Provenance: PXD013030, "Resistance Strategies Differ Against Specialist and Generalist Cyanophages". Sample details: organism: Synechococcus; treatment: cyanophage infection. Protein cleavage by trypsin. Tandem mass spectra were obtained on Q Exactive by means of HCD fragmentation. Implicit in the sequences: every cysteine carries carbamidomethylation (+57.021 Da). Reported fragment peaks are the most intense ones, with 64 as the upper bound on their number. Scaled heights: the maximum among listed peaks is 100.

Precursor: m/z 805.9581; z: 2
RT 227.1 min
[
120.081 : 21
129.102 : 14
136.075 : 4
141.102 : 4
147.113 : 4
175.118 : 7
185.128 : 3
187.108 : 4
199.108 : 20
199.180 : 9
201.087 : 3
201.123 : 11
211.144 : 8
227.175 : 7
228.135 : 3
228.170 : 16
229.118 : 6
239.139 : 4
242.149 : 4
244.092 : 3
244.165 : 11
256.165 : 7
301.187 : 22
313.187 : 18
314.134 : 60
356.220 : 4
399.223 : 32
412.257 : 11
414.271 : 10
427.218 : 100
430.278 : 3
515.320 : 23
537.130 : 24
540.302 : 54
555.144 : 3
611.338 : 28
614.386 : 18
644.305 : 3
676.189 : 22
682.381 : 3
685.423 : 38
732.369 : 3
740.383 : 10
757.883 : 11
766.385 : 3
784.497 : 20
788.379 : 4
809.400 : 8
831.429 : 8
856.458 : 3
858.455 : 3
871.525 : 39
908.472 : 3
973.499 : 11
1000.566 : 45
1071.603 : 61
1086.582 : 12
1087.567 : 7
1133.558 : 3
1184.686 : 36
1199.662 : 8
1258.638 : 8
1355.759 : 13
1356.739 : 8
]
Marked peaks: 129.10: y1-H2O, 147.11: y1, 185.13: int LA, 187.11: int SV, 199.11: b2, 199.18: int IL-CO, 201.09: int AE, 201.12: int VT, 227.18: int IL, 229.12: int ID, 244.17: y2, 301.19: y3, 314.13: b3, 399.22: a4, 414.27: y4, 427.22: b4, 515.32: y5, 540.30: b5, 611.34: b6, 614.39: y6, 685.42: y7, 740.38: b7, 784.50: y8, 809.40: b8-H2O, 871.53: y9, 908.47: b9-H2O, 1000.57: y10, 1071.60: y11, 1184.69: y12
Proposed peptide: [Formyl]-GIDILAESVAVTLGPK
Probability: 90%
Not ruled out: none found
Modified residues: formylation on the N-terminus
Elemental formula: C72H123N17O24
Calculated monoisotopic mass: 1609.8927 Da
Error: +5.6 ppm
Neutral mass: 1609.902 Da